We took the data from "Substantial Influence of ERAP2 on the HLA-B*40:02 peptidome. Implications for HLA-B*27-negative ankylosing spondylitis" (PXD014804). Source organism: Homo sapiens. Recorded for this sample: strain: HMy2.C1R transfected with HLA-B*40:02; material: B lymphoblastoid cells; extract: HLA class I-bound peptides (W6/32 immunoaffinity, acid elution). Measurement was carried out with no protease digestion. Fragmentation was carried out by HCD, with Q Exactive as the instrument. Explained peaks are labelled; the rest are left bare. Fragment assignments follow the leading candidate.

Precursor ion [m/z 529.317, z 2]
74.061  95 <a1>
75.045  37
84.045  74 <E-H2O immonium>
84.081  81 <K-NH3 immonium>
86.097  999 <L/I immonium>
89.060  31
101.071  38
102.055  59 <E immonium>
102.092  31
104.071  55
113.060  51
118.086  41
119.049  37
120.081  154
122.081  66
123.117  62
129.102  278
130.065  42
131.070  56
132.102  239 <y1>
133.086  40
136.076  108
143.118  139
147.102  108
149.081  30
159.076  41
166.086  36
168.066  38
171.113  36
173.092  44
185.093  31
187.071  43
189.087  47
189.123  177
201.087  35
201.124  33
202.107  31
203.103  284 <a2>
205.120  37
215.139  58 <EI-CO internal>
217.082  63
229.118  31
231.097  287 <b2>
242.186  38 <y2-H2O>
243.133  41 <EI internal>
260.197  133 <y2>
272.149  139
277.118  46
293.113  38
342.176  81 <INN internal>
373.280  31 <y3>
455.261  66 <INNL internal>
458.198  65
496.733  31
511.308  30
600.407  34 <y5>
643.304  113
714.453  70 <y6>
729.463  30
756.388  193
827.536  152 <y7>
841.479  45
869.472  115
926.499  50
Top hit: TEINNLLKL [almost certain]
PTMs: none
Molecular formula: C47H84N12O15
Share of listed intensity explained: 48%
Backbone bonds with an ion: 6 of 8
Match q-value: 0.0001
Taxon: Homo sapiens
Measured neutral mass: 1056.619 Da